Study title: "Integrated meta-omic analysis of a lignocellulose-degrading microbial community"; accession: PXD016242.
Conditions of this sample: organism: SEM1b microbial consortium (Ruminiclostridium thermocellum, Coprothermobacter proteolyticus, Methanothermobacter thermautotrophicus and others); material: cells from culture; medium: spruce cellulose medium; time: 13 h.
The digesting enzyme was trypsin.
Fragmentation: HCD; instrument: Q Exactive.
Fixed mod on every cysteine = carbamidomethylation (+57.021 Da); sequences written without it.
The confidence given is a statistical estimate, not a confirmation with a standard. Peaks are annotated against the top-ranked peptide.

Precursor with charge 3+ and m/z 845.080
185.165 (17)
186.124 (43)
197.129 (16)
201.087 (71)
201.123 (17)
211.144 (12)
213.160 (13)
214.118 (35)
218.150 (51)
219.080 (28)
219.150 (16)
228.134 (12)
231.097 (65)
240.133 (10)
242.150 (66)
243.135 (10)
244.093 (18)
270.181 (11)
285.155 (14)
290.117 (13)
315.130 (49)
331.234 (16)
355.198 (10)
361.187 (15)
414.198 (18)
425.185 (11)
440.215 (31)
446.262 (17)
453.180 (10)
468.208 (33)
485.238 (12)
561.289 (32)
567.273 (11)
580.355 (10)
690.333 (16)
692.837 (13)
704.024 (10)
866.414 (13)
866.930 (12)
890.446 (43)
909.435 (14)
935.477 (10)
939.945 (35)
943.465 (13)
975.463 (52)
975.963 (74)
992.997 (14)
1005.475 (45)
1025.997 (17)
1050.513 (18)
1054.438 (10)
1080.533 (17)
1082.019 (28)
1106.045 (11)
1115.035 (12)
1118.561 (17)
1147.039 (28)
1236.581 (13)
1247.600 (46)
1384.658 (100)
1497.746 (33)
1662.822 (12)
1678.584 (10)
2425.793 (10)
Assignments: int(NV-CO) at 186.124 | int(AE) at 201.087 | y2-NH3 at 201.123 | int(NV) at 214.118 | y2 at 218.150 | int(AM(+15.99)) at 219.080 | b3 at 242.150 | int(EI) at 243.135 | int(EN) at 244.093 | int(NVA) at 285.155 | int(AM(+15.99)A) at 290.117 | int(AEN) at 315.130 | y3 at 331.234 | int(AENV) at 414.198 | y4 at 446.262 | int(AM(+15.99)AY) at 453.180 | b5-NH3 at 468.208 | b5 at 485.238 | y5 at 561.289 | b6-NH3 at 567.273 | y6 at 690.333 | y12 2+ at 692.837 | y8 at 890.446 | y16 2+ at 939.945 | y17-CH4SO 2+ at 943.465 | y17 2+ at 975.463 | y17 2+ M+1 at 975.963 | y9 at 1005.475 | y19 2+ at 1082.019 | y10 at 1118.561 | y11 at 1247.600 | y12 at 1384.658 | y13 at 1497.746
Ranked matches: {"GIAENVAM(+15.99)AYIHEIDSIEDDIAK": "99%"}
PTMs: oxidation on M8 | Share of listed intensity explained: 69% | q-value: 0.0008 | From protein: DUF366 family protein (HA285_04465, A0A7J4MW52) | Taxon: Methanothermobacter thermautotrophicus | Precursor neutral mass: 2532.218 Da